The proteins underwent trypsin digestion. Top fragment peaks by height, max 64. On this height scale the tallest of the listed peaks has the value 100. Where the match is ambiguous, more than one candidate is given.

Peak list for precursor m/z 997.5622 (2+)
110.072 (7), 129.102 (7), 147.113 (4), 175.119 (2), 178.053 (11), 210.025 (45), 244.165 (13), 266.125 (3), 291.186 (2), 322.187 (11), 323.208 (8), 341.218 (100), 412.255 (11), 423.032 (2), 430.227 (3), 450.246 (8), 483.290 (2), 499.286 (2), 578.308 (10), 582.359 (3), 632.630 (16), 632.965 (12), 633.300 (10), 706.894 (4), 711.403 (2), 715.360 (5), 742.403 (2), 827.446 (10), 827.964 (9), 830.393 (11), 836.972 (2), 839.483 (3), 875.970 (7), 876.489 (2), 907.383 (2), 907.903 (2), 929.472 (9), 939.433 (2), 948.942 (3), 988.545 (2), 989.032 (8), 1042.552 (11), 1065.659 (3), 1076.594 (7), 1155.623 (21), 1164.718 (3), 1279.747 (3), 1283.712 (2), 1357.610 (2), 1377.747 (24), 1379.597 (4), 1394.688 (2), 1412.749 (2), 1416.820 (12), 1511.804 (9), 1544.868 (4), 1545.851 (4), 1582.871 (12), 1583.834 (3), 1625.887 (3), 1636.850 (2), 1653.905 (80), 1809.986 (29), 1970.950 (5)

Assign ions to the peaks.
- y1+, 147.11
- y2+, 244.17
- y3+, 341.22
- y4+, 412.26
- y5+, 483.29
- y6+, 582.36
- y7+, 711.40
- y8+, 839.48
- y10+, 1065.66
- y11+, 1164.72
- y12+, 1279.75
- y13+, 1416.82
- y14+, 1544.87
- y15++, 836.97
- y16+, 1809.99
- b3+, 322.19
- b4+, 450.25
- b5+, 578.31
- b6+, 715.36
- b7+, 830.39
- b8+, 929.47
- b9+, 1042.55
- b10+, 1155.62
- b11+, 1283.71
- b12+, 1412.75
- b12++, 706.89
- b13+, 1511.80
- b14+, 1582.87
- b15+, 1653.91
- b15++, 827.45
- b16++, 875.97
- y1-H2O+, 129.10
- y3-H2O+, 323.21
- y15-H2O++, 827.96
- b15-NH3+, 1636.85
- precursor-H2O++, 988.55
- precursor-NH3++, 989.03
- int(HQ), 266.13
- imm(H), 110.07

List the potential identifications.
ALHQQHDVLLKEVAAPPK, 0.99

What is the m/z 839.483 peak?
m/z 839.483 = y8+; the last 8 residues (KEVAAPPK), charge 1+.